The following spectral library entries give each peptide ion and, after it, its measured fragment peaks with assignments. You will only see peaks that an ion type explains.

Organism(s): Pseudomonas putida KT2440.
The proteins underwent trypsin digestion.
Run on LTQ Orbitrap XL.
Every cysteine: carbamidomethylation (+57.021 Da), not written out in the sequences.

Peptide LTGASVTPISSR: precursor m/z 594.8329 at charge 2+
974.520   100 <y10>
660.367   79 <y6>
846.465   77 <y8>
559.317   74 <y5>
187.144   60 <a2>
86.097   57 <imm L/I>
215.138   40 <b2>
254.149   35 <b3-H2O>
759.436   27 <y7>
917.494   14 <y9>
230.114   12 <int(TGA)>
159.077   7 <int(TG)>
1075.576   6 <y11>
272.159   3 <b3>
197.127   3 <b2-H2O>
Reliability: almost certain

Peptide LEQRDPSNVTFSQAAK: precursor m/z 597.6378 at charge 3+
752.392   100 <y7>
651.347   63 <y6>
940.442   55 <b8>
504.275   37 <y5>
215.139   32 <a2>
129.102   19 <y1-H2O>
826.402   13 <b7>
218.148   12 <y2>
634.323   12 <y6-NH3>
642.322   11 <b5>
243.132   11 <b2>
774.888   6 <y14 2+>
147.112   5 <y1>
216.098   5 <int(SQ)>
Reliability: almost certain

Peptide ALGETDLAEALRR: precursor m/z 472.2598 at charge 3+
615.823   100 <y11 2+>
157.133   54 <a2>
715.416   22 <y6>
414.755   19 <y7 2+>
522.791   16 <y9 2+>
175.118   15 <y1>
185.128   13 <b2>
587.315   3 <y10 2+>
672.369   1 <y12 2+>
Reliability: almost certain

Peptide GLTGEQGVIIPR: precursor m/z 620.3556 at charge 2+
272.171   100 <y2>
654.429   83 <y6>
782.485   57 <y7>
143.117   54 <a2>
86.097   51 <imm L/I>
498.339   49 <y4>
385.254   41 <y3>
171.113   37 <b2>
1069.602   16 <y10>
175.119   15 <y1>
288.118   12 <int(TGE)>
911.525   9 <y8>
597.408   9 <y5>
159.076   4 <int(TG)>
Reliability: almost certain